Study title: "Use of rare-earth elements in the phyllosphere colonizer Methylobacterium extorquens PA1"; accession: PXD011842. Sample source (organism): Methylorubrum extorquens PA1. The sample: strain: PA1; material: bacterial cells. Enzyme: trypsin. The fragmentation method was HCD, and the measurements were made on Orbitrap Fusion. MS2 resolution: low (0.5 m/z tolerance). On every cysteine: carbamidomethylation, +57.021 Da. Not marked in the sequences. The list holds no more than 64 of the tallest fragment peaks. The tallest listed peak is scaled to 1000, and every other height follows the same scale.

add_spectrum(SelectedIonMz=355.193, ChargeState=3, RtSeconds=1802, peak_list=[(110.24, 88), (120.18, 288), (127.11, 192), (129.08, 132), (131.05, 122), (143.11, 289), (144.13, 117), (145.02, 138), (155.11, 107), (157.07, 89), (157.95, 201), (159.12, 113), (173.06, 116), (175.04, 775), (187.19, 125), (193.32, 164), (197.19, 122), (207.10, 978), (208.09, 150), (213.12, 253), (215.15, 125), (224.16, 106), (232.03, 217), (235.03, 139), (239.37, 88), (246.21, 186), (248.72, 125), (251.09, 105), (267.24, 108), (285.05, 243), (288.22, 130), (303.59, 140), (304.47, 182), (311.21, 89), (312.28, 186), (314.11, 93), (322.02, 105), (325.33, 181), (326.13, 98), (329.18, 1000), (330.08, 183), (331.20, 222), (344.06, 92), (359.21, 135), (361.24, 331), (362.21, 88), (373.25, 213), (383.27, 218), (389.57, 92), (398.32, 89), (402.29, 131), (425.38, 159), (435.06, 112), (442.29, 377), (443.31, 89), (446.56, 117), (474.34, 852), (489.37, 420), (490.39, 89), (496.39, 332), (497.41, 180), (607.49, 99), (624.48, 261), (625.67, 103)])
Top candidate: DGPGLQLHAR [confident, 99%]
Mods: none
Chemical formula: C45H74N16O14
Bonds covered: 6 of 9
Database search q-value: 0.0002
Observed mass: 1062.557 Da
Order not fixed by the main ion series: D1-G2, P3-L5
Fragment matches:
mz,ion
175.04,y_1
496.39,y_4
624.48,y_5
383.27,y_3
246.21,y_2
446.56,y_8 2+
173.06,b_2
155.11,b_2-H2O
625.67,y_5 isotope